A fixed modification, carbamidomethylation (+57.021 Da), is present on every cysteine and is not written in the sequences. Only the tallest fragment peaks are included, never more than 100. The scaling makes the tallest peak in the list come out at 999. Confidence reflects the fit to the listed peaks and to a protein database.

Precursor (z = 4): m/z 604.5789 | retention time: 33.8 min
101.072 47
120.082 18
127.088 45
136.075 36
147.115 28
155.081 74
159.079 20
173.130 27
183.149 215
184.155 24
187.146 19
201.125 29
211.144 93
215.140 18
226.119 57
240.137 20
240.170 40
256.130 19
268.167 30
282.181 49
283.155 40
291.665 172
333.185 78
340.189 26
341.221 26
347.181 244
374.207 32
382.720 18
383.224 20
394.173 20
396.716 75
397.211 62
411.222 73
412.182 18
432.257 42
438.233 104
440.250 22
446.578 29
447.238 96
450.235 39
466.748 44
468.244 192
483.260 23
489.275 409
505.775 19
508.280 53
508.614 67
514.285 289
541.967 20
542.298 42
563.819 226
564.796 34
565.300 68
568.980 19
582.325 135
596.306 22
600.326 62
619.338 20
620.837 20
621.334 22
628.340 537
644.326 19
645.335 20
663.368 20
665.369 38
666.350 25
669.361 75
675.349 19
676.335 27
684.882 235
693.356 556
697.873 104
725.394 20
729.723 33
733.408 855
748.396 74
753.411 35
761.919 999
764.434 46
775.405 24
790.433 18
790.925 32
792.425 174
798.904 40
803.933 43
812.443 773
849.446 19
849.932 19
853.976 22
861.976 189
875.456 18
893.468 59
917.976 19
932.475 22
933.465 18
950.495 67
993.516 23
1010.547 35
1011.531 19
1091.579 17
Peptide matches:
* PLAEGPQVTGPIEVPAARAEERK, 0.99
Mods: none
Calculated mass: 2414.2918 Da
Cleavages seen: 15 of 22
Protein: Cysteine-rich protein 2 (CRIP2, P52943)
Protein's organism: Homo sapiens
Neutral mass: 2414.286 Da
Order not shown by the fragments: P1-L2, P15-E20, E21-R22
Peak labels:
147.12  y1
155.08  internal GP
183.15  a2
211.14  b2
226.12  internal PQ
256.13  internal TGP
268.17  internal GPI
282.18  b3
340.19  internal PIE
411.22  b4
412.18  internal EGPQ
432.26  y3
440.25  a5
450.24  b5-H2O
468.24  b5
489.28  y13 3+
505.78  y9-NH3 2+
508.28  y14 3+
508.61  y14 3+ 13C
514.29  y9 2+
541.97  y15 3+
563.82  y10 2+
565.30  b6
600.33  parent-NH3 4+
619.34  y11-H2O 2+
628.34  y11 2+
675.35  b7-H2O
676.34  b7-NH3
684.88  y12 2+
693.36  b7
733.41  y13 2+
753.41  y14-NH3 2+
761.92  y14 2+
764.43  a8
775.41  b8-NH3
792.43  b8
803.93  y15-NH3 2+
812.44  y15 2+
861.98  y16 2+
875.46  b9-H2O
893.47  b9
932.48  b10-H2O
933.47  b10-NH3
950.50  b10

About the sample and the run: Sample origin: Homo sapiens. Enzyme: trypsin. Fragmented by HCD.